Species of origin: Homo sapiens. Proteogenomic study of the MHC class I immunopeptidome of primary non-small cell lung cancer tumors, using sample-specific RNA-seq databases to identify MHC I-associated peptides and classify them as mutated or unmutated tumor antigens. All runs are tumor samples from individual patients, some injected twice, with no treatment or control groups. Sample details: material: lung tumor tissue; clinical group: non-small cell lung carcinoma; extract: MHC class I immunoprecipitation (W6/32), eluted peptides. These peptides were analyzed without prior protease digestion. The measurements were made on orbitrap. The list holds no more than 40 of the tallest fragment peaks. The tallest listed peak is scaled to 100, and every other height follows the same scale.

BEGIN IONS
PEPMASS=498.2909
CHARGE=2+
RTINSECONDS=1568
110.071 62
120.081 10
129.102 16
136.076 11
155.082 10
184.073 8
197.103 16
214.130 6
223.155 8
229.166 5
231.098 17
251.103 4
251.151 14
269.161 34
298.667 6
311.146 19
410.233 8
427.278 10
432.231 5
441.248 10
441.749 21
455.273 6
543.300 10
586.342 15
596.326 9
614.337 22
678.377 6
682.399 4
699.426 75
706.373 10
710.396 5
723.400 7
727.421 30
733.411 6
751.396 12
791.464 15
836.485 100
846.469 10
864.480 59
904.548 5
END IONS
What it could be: {"GRSNKALHL": "99%"}
Modifications: none
Mass error: +0.0 ppm
Intensity explained: 67%
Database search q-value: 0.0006
From protein: Ligand-dependent nuclear receptor-interacting factor 1 (LRIF1, Q5T3J3)
Organism: Homo sapiens
Measured neutral mass: 994.567 Da
Fragment matches: 110.071 [H immonium], 197.103 [b2-17], 214.130 [b2], 251.151 [y2-18], 269.161 [y2], 298.667 [b6-18^2], 543.300 [b5], 586.342 [a6], 596.326 [b6-18], 614.337 [b6], 699.426 [a7], 710.396 [b7-17], 727.421 [b7], 836.485 [a8], 846.469 [b8-18], 864.480 [b8]